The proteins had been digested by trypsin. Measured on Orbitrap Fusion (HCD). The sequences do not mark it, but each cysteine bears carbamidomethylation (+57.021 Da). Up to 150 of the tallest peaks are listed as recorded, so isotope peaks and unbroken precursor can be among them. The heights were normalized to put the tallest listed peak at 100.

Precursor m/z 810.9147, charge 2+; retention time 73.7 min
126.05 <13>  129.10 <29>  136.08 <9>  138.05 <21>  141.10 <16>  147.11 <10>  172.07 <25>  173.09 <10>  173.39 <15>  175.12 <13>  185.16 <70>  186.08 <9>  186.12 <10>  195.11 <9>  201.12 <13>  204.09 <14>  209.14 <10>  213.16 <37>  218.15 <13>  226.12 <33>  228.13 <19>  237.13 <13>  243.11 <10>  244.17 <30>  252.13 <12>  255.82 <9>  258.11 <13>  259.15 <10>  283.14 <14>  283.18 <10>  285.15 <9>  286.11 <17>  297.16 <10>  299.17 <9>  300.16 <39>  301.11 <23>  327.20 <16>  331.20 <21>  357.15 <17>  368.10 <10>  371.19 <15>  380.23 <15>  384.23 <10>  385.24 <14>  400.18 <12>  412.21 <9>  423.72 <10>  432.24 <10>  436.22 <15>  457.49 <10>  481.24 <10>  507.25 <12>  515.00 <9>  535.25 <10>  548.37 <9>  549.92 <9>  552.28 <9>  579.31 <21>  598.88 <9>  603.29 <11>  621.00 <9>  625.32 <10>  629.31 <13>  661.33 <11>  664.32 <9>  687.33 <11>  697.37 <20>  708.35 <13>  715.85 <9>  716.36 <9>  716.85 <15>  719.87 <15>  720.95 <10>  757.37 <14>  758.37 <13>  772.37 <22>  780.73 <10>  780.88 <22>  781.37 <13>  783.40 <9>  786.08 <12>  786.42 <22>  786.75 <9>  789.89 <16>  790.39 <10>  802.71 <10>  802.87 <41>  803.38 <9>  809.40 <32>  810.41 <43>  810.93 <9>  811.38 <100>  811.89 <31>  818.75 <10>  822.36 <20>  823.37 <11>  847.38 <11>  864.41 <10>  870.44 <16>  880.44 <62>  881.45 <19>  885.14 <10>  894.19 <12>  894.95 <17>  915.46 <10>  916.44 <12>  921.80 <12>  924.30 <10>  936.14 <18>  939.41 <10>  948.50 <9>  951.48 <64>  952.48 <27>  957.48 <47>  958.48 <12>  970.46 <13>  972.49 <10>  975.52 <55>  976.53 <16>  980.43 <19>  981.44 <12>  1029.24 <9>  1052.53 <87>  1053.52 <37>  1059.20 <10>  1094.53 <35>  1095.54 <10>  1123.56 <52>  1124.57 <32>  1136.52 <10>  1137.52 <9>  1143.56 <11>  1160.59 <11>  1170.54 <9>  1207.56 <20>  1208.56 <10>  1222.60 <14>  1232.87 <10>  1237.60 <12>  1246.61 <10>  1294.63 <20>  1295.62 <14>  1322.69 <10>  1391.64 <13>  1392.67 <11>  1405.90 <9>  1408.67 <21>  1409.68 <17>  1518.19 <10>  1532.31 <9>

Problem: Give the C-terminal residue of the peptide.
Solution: Lysine, symbol K.

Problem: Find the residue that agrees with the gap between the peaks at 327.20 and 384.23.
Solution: The step is 57.03; glycine (G) has residue mass 57.02 and matches it.

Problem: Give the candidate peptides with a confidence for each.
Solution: VLNGNATAATEFTSPK, 0.99

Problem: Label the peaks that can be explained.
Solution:
y1-H2O+: 129.10
y1+: 147.11
a2+: 185.16
b2+: 213.16
int GNA: 243.11
y2+: 244.17
int LNG: 285.15
int NGN: 286.11
b3+: 327.20
y3+: 331.20
int NGNA: 357.15
b4+: 384.23
y4+: 432.24
b5-NH3+: 481.24
b6-NH3+: 552.28
y5+: 579.31
y6+: 708.35
y8+: 880.44
y8+ M+1: 881.45
y9+: 951.48
y9+ M+1: 952.48
y10+: 1052.53
y10+ M+1: 1053.52
y11+: 1123.56
y11+ M+1: 1124.57
y12+: 1237.60
y13+: 1294.63
y14-NH3+: 1391.64
y14+: 1408.67
y14+ M+1: 1409.68

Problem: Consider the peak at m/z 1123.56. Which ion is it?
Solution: The peak at m/z 1123.56 comes from y11+, that is, the last 11 residues (ATAATEFTSPK), charge 1+.

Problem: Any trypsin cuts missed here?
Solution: No missed cleavages.

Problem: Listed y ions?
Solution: y1, y2, y3, y4, y5, y6, y8, y9, y10, y11, y12, y13 and y14.

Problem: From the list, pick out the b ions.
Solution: b2, b3 and b4.